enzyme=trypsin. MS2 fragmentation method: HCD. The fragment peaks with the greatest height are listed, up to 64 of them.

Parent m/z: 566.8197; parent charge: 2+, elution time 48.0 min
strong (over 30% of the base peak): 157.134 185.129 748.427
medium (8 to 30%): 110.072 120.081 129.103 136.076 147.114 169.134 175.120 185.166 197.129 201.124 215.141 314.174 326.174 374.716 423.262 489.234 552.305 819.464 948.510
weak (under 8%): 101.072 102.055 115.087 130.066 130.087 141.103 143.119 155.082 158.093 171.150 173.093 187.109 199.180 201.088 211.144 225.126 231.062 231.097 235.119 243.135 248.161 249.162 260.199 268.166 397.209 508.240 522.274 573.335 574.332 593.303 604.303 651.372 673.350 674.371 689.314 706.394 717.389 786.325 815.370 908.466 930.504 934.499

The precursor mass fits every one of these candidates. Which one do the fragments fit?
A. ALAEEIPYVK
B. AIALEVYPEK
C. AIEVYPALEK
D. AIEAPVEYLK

AIEAPVEYLK (D). Matched b and y ions: 5 for A, 3 for B, 6 for C and 11 for D.

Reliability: high
Annotated peaks:
102.055: imm E
129.103: y(1)-18
130.087: y(1)-17
136.076: imm Y
147.114: y(1)
157.134: a(2)
169.134: int(PV-28)
173.093: int(EA-28)
185.129: b(2)
197.129: int(PV)
201.088: int(EA)
215.141: int(IE-28)
225.126: int(IE-18)
243.135: int(IE)
260.199: y(2)
268.166: int(APV)
314.174: b(3)
326.174: int(PVE)
374.716: y(6)(2+)
397.209: int(EAPV)
423.262: y(3)
489.234: int(PVEY)
552.305: y(4)
651.372: y(5)
748.427: y(6)
819.464: y(7)
930.504: y(8)-18
948.510: y(8)